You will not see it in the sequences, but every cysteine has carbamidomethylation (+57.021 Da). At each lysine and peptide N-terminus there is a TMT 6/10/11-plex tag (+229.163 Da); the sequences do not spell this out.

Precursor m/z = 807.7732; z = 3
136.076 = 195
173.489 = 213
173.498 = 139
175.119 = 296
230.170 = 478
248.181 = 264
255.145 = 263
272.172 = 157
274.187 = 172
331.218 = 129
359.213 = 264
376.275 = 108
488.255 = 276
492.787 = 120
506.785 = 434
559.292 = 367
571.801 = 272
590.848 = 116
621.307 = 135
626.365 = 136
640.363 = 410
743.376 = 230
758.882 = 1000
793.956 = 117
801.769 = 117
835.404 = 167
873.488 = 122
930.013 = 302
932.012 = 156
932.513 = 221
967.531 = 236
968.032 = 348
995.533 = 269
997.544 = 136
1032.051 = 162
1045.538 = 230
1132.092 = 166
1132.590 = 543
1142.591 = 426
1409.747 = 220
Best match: EEAPSLRPVAPPISAGGYQPR (0.99)
PTMs: only the fixed ones
Calculated monoisotopic mass: 2420.3015 Da
Precursor mass error: -1.5 ppm
Explained intensity: 67%
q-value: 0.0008
Ions assigned: 230.170 (intact tag), 506.785 (b7(2+)), 1142.591 (y11), 640.363 (b10(2+)), 559.292 (b3), 968.032 (y19(2+)+i), 930.013 (b17(2+)), 175.119 (y1), 488.255 (b2), 571.801 (y11(2+)), 995.533 (b7-NH3), 359.213 (b1), 255.145 (y2-NH3), 967.531 (y19(2+)), 743.376 (b5), 1045.538 (y10), 932.513 (y18(2+)+i), 1409.747 (y14), 136.076 (imm. Y), 835.404 (y8), 1032.051 (y20(2+)), 272.172 (y2), 932.012 (y18(2+)), 331.218 (a1), 801.769 (precursor-H2O(3+)), 793.956 (b13(2+))

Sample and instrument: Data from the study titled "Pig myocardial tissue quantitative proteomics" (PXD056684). Source species: Sus scrofa domesticus. Sample conditions: strain: Large White; material: myocardial tissue. The sample was digested using trypsin. Mass spectrometer: Orbitrap Fusion. Fragmentation method: HCD.